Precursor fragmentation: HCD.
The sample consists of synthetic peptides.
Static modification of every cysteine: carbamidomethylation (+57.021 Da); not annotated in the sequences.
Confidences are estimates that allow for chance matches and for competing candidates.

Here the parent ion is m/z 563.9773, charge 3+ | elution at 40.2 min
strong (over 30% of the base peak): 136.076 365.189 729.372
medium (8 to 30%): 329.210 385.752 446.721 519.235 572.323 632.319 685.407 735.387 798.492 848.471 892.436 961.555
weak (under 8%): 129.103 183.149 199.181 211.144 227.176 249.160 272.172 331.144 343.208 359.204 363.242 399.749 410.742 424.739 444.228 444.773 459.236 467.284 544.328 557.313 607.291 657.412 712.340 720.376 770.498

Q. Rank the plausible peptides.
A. ILKGCLLYPLCSPR
Certainty: 0.99

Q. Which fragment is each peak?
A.
- Y immonium, 136.076
- internal PL-CO, 183.149
- a(2), 199.181
- internal PL, 211.144
- b(2), 227.176
- y(2), 272.172
- internal GCL, 331.144
- b(6)^2, 343.208
- y(3), 359.204
- y(6)^2, 365.189
- b(7)^2, 399.749
- internal GCLL, 444.228
- y(7)^2, 446.721
- internal LKGC, 459.236
- y(4), 519.235
- a(5), 544.328
- b(5), 572.323
- y(5), 632.319
- a(6), 657.412
- b(6), 685.407
- y(6)-NH3, 712.340
- y(6), 729.372
- a(7), 770.498
- b(7), 798.492
- y(7), 892.436
- b(8), 961.555

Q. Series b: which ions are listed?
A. b2, b5, b6, b7 and b8.

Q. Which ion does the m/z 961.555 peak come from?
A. m/z 961.555, ion b(8), the first 8 residues (ILKGCLLY), charge 1+.

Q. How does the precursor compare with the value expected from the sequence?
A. The calculated m/z is 563.9775, so the error is -0.3 ppm.